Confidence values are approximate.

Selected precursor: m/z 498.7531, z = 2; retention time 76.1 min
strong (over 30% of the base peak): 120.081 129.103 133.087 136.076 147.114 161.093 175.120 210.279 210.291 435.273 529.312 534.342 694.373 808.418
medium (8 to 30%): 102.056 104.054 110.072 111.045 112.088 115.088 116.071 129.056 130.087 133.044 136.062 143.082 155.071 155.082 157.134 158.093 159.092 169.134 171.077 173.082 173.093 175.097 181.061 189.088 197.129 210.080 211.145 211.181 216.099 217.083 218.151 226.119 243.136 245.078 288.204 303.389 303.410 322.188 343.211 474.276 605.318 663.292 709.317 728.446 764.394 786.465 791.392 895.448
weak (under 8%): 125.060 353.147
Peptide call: TSNC[+57.0215]VFLR (firm)
Mods: carbamidomethylation on C4 | Molecular formula: C42H69N13O13S | Calculated monoisotopic mass: 995.4859 Da | Share of listed intensity explained: 34% | Protein: AT22563p2 (Dmel\CG30100, A1ZAD7) | Location: 53-60 | Neutral mass: 995.492 Da | Order not fixed by the main ion series: none
Peak labels:
175.120 → y(1)
288.204 → y(2)
435.273 → y(3)
534.342 → y(4)
694.373 → y(5)
808.418 → y(6)
895.448 → y(7)
189.088 → b(2)
158.093 → y(1)-NH3
791.392 → y(6)-NH3
171.077 → b(2)-H2O
161.093 → a(2)
112.088 → immonium R-NH3
120.081 → immonium F
133.044 → immonium C(cam)

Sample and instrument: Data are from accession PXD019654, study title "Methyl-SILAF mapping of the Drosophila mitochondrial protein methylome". In terms of species, the sample is from Drosophila melanogaster. Digestion enzyme: trypsin. Spectra were acquired by HCD fragmentation.